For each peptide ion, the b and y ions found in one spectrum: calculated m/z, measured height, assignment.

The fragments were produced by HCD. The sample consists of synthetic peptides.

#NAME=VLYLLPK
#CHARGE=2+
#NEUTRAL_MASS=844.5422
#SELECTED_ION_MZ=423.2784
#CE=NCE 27
147.113 -> 4 "y1"
213.160 -> 31 "b2"
244.166 -> 85 "y2"
317.202 -> 3 "y5²⁺"
357.250 -> 18 "y3"
373.744 -> 2 "y6²⁺"
376.223 -> 4 "b3"
470.334 -> 13 "y4"
489.307 -> 1 "b4"
633.397 -> 100 "y5"
746.481 -> 33 "y6"
END

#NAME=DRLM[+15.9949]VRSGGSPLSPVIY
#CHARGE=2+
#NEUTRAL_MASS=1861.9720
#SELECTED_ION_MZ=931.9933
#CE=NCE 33
182.081 -> 1 "y1"
272.135 -> 4 "b2"
295.165 -> 8 "y2"
385.219 -> 1 "b3"
394.234 -> 1 "y3"
491.286 -> 7 "y4"
532.255 -> 1 "b4"
538.269 -> 1 "b10²⁺"
631.323 -> 1 "b5"
643.338 -> 1 "b12²⁺"
666.370 -> 1 "y13²⁺"
686.854 -> 3 "b13²⁺"
735.380 -> 1 "b14²⁺"
784.914 -> 5 "b15²⁺"
788.455 -> 2 "y7"
841.456 -> 5 "b16²⁺"
874.480 -> 8 "y16²⁺"
875.487 -> 3 "y8"
932.509 -> 100 "y9"
1076.562 -> 1 "y11"
1232.663 -> 1 "y12"
END

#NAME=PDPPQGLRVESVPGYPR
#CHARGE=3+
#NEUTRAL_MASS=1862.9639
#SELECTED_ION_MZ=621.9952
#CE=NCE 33
175.119 -> 3 "y1"
213.087 -> 23 "b2"
272.172 -> 2 "y2"
295.158 -> 10 "y5²⁺"
310.140 -> 1 "b3"
407.193 -> 1 "b4"
435.235 -> 1 "y3"
492.257 -> 3 "y4"
545.288 -> 1 "b10²⁺"
580.315 -> 1 "y10²⁺"
589.309 -> 22 "y5"
636.857 -> 1 "y11²⁺"
665.367 -> 14 "y12²⁺"
688.378 -> 1 "y6"
715.375 -> 1 "b14²⁺"
729.397 -> 16 "y13²⁺"
775.410 -> 4 "y7"
777.923 -> 82 "y14²⁺"
826.449 -> 100 "y15²⁺"
883.963 -> 2 "y16²⁺"
904.452 -> 1 "y8"
1003.521 -> 2 "y9"
END

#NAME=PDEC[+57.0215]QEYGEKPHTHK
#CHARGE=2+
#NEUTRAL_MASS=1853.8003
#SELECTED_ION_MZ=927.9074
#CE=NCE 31
147.113 -> 4 "y1"
213.087 -> 22 "b2"
284.172 -> 47 "y2"
342.130 -> 31 "b3"
385.219 -> 30 "y3"
502.160 -> 28 "b4"
522.278 -> 12 "y4"
619.331 -> 100 "y5"
630.219 -> 20 "b5"
747.426 -> 29 "y6"
757.346 -> 18 "y12²⁺"
759.261 -> 40 "b6"
786.325 -> 6 "b13²⁺"
821.868 -> 44 "y13²⁺"
854.855 -> 26 "b14²⁺"
876.469 -> 8 "y7"
879.381 -> 14 "y14²⁺"
922.325 -> 18 "b7"
933.490 -> 55 "y8"
979.346 -> 6 "b8"
1096.553 -> 46 "y9"
1108.389 -> 18 "b9"
1225.596 -> 28 "y10"
1236.484 -> 20 "b10"
1353.655 -> 18 "y11"
1470.595 -> 6 "b12"
1513.685 -> 8 "y12"
1571.643 -> 10 "b13"
1757.755 -> 4 "y14"
END

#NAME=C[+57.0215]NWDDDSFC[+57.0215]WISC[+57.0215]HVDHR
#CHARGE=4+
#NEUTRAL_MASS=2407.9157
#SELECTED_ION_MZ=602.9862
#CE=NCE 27
175.119 -> 10 "y1"
275.081 -> 4 "b2"
312.178 -> 37 "y2"
427.205 -> 3 "y3"
455.701 -> 29 "y7²⁺"
457.201 -> 21 "y10³⁺"
461.160 -> 9 "b3"
506.224 -> 8 "y11³⁺"
512.243 -> 54 "y8²⁺"
526.273 -> 3 "y4"
576.187 -> 4 "b4"
605.283 -> 81 "y9²⁺"
663.332 -> 3 "y5"
685.298 -> 100 "y10²⁺"
691.214 -> 5 "b5"
758.832 -> 28 "y11²⁺"
802.348 -> 5 "y12²⁺"
806.241 -> 10 "b6"
893.273 -> 20 "b7"
910.395 -> 20 "y7"
END